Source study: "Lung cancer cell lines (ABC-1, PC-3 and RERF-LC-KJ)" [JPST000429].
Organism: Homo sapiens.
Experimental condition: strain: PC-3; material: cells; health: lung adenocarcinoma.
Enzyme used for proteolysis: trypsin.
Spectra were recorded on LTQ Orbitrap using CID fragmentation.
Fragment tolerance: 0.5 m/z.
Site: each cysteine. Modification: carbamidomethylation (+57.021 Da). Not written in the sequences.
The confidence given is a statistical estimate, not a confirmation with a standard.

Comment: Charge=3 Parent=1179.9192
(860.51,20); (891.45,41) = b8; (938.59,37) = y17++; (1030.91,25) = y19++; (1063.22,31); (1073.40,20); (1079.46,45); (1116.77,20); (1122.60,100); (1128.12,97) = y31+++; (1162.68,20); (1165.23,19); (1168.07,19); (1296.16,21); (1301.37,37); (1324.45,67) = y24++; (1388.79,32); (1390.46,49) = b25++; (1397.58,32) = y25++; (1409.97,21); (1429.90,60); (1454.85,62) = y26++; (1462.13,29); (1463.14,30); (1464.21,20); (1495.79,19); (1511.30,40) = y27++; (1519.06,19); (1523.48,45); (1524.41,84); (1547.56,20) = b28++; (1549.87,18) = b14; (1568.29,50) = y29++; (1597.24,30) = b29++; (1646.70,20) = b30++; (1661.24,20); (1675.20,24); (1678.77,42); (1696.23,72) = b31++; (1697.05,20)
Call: (+43.01)-LFVGGLNFNTDEQALEDHFSSFGPISEVVVVK [less likely]
Observed mass: 3536.736 Da